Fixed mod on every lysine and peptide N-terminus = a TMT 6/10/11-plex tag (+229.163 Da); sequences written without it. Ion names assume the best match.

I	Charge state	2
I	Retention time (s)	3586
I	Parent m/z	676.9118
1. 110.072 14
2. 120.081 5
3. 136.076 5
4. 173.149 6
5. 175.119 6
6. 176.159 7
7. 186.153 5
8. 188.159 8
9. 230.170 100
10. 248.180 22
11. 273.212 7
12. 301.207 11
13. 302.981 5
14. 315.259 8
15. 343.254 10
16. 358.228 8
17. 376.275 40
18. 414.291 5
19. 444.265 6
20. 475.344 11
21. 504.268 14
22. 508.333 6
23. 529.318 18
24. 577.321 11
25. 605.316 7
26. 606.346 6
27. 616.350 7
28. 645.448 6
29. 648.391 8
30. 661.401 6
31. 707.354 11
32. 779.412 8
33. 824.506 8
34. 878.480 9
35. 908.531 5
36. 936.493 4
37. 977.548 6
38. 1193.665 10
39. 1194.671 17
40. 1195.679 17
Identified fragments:
* 136.076 = imm Y
* 230.170 = tag ion
* 273.212 = a1
* 301.207 = b1
* 376.275 = y1
* 414.291 = b2
* 475.344 = y2
* 529.318 = b3
* 616.350 = b4
* 779.412 = b5
* 824.506 = y5
* 878.480 = b6
* 977.548 = b7
Best candidate: ALDSYVVK
Match confidence: 99%
Alternative assignments: none
Calculated monoisotopic mass: 1351.8117 Da
Precursor mass error: -2.0 ppm
Intensity explained: 49%
Bond coverage: 7 of 7
Protein match: ATP-dependent RNA helicase (DDX1, A0A5F5PUY6)
Residues: 326-333
Protein's organism: Equus caballus
Order not shown by the fragments: none

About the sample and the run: Derived from Equus caballus. Conditions of this sample: strain: Warmblood; material: gluteus medius muscle; mixed groups: myofibrillar myopathy and control horses in one TMT10 set; extract: RIPA buffer protein extract, tryptic peptides. Digestion enzyme: trypsin. The mass spectrometer used for acquisition was Q Exactive HF.